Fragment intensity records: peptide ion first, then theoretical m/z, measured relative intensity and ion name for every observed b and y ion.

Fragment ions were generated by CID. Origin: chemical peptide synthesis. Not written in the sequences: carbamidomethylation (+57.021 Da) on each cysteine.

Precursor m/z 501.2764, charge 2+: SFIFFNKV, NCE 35
235.108;0.660 (b2)
246.181;0.050 (y2)
348.192;0.520 (b3)
360.224;0.100 (y3)
384.226;0.240 (y6²⁺)
442.737;0.480 (b7²⁺)
457.760;0.030 (y7²⁺)
495.260;0.010 (b4)
507.293;0.130 (y4)
642.329;0.090 (b5)
654.361;1.000 (y5)
756.372;0.100 (b6)
767.445;0.940 (y6)
884.466;0.440 (b7)

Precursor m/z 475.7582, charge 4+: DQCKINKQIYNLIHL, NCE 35
244.093;0.080 (b2)
248.168;0.020 (y4²⁺)
269.161;0.060 (y2)
305.190;0.010 (y5²⁺)
376.866;0.020 (b9³⁺)
381.229;0.020 (y9³⁺)
382.245;0.180 (y3)
386.721;0.030 (y6²⁺)
404.123;0.040 (b3)
419.243;0.040 (y10³⁺)
431.220;0.130 (b10³⁺)
443.263;0.060 (y7²⁺)
444.224;0.020 (b7²⁺)
456.938;0.190 (y11³⁺)
469.235;0.040 (b11³⁺)
495.329;0.150 (y4)
499.636;0.060 (y12³⁺)
506.929;0.040 (b12³⁺)
507.293;0.020 (y8²⁺)
508.253;0.010 (b8²⁺)
532.218;0.030 (b4)
552.980;1.000 (y13³⁺)
564.795;0.110 (b9²⁺)
590.310;0.130 (b14³⁺)
595.666;0.020 (y14³⁺)
609.372;0.270 (y5)
628.362;0.110 (y10²⁺)
645.302;0.020 (b5)
646.327;0.130 (b10²⁺)
684.904;0.030 (y11²⁺)
703.348;0.130 (b11²⁺)
759.345;0.020 (b6)
772.435;0.020 (y6)
816.432;0.020 (b13²⁺)

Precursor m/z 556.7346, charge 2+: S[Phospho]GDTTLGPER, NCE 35
175.119;0.020 (y1)
225.027;0.040 (b2)
340.054;0.050 (b3)
387.211;0.020 (y7²⁺)
401.214;0.190 (y3)
441.102;0.110 (b4)
444.725;0.050 (y8²⁺)
458.236;1.000 (y4)
542.149;0.140 (b5)
571.320;0.440 (y5)
655.233;0.060 (b6)
672.367;0.140 (y6)
712.255;0.040 (b7)
773.415;0.170 (y7)
938.350;0.030 (b9)

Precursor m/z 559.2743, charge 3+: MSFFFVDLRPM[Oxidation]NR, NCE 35
219.080;0.070 (b2)
345.179;0.010 (y5²⁺)
366.148;0.040 (b3)
401.721;0.360 (y6²⁺)
459.235;0.040 (y7²⁺)
508.769;0.100 (y8²⁺)
513.217;0.060 (b4)
533.250;0.050 (y4)
572.286;0.010 (b9²⁺)
582.303;0.430 (y9²⁺)
655.837;0.500 (y10²⁺)
660.285;0.030 (b5)
729.372;1.000 (y11²⁺)
759.353;0.010 (b6)
772.888;0.810 (y12²⁺)
802.435;0.010 (y6)
874.380;0.060 (b7)

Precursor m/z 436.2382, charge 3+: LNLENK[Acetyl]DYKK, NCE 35
219.639;0.020 (y3²⁺)
228.134;0.120 (b2)
341.218;0.020 (b3)
419.227;0.140 (y6²⁺)
483.748;0.150 (y7²⁺)
540.290;1.000 (y8²⁺)
597.312;0.300 (y9²⁺)

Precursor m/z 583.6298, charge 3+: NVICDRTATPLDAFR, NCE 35
214.119;0.080 (b2)
327.203;0.040 (b3)
359.698;0.160 (y6²⁺)
410.222;0.070 (y7²⁺)
430.208;0.010 (b7²⁺)
465.727;0.040 (b8²⁺)
508.251;0.090 (y4)
516.251;0.160 (b9²⁺)
564.777;0.020 (b10²⁺)
574.315;0.040 (y10²⁺)
621.336;0.030 (y5)
631.828;0.020 (y11²⁺)
711.843;0.200 (y12²⁺)
718.388;0.190 (y6)
768.385;1.000 (y13²⁺)
817.920;0.010 (y14²⁺)
819.436;0.050 (y7)
930.446;0.020 (b8)
1031.494;0.050 (b9)

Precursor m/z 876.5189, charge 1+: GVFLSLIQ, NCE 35
417.250;0.030 (b4)
460.277;0.030 (y4)
504.282;0.050 (b5)
573.361;0.030 (y5)
617.366;0.480 (b6)
720.429;0.070 (y6)
730.450;1.000 (b7)

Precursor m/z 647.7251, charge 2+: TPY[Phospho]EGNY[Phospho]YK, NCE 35
199.108;0.010 (b2)
310.176;0.070 (y2)
442.137;0.030 (b3)
548.675;0.060 (y7²⁺)
553.206;0.060 (y3)
571.180;0.110 (b4)
597.201;1.000 (y8²⁺)
628.201;0.040 (b5)
667.249;0.020 (y4)
724.270;0.260 (y5)
742.244;0.040 (b6)
853.313;0.070 (y6)
985.274;0.060 (b7)
1096.342;0.210 (y7)
1148.337;0.060 (b8)
1193.395;0.020 (y8)